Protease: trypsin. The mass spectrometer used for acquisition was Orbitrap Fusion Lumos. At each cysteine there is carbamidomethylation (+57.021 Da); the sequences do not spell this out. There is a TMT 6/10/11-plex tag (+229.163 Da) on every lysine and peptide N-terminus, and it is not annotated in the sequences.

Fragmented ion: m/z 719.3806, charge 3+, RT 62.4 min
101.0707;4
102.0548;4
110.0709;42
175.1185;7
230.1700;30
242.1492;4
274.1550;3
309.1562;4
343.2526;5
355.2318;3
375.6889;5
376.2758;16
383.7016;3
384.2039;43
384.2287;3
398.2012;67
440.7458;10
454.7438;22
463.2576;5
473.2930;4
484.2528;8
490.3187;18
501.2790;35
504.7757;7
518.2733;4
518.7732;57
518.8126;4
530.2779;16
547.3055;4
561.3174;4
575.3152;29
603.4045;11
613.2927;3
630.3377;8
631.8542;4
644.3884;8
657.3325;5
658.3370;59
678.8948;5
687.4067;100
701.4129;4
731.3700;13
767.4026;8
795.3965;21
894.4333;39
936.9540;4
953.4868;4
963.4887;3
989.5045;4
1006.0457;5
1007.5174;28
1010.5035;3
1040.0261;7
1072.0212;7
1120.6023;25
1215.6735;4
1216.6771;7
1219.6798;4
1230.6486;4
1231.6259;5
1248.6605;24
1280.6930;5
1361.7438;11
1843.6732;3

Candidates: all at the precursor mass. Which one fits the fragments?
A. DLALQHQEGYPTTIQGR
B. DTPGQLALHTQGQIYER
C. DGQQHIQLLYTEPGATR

Answer: C

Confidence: secure
Assigned peaks: y1 +R 175.1185; y5 501.2790; y7 +TE 731.3700; y8 +Y 894.4333; y9 +L 1007.5174; y10 +L 1120.6023; y11 +Q 1248.6605; y12 +I 1361.7438; b3 +DGQ 530.2779; b4 +Q 658.3370; b5 +H 795.3965; b5 2+ 398.2012; b6 2+ +I 454.7438; b7 2+ +Q 518.7732; b8 2+ +L 575.3152; b9 2+ +L 631.8542; y5-NH3 484.2528; y6-NH3 613.2927; y9-H2O 989.5045; y11-H2O 1230.6486; y11-NH3 1231.6259; a4 630.3377; a5 767.4026; int IQ 242.1492; int IQL 355.2318; imm. Q 101.0707; imm. E 102.0548; imm. H 110.0709; tag ion 230.1700